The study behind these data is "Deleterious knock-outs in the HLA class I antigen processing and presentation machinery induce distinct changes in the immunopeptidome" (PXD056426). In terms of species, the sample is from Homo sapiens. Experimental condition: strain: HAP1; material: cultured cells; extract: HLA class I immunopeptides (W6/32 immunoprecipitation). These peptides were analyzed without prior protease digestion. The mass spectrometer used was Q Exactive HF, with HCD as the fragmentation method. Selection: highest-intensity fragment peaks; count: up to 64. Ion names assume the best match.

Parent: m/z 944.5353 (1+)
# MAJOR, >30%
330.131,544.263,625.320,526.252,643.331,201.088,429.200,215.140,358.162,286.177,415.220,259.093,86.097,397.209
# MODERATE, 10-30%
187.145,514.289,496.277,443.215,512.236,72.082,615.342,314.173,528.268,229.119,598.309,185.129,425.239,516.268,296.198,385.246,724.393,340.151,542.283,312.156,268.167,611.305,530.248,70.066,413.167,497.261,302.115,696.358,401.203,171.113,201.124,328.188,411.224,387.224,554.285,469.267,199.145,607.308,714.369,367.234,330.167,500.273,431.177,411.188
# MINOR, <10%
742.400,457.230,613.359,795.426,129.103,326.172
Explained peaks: 215.140 b2 +TL | 286.177 b3 +A | 415.220 b4 +E | 544.263 b5 +E | 643.331 b6 +V | 742.400 b7 +V | 185.129 y2-H2O | 397.209 b4-H2O | 526.252 b5-H2O | 625.320 b6-H2O | 724.393 b7-H2O | 795.426 b8-H2O | 187.145 a2 | 387.224 a4 | 516.268 a5 | 314.173 int. LAE | 328.188 int. EVV | 330.131 int. AEE | 340.151 int. EEV-H2O | 358.162 int. EEV | 429.200 int. AEEV | 443.215 int. LAEE | 457.230 int. EEVV | 72.082 imm V | 86.097 imm L/I
ID: TLAEEVVAL
Estimated probability: 99%
Modifications: none | Calculated mass: 943.5226 Da | Matched intensity: 60% | Bond coverage: 6 of 8 | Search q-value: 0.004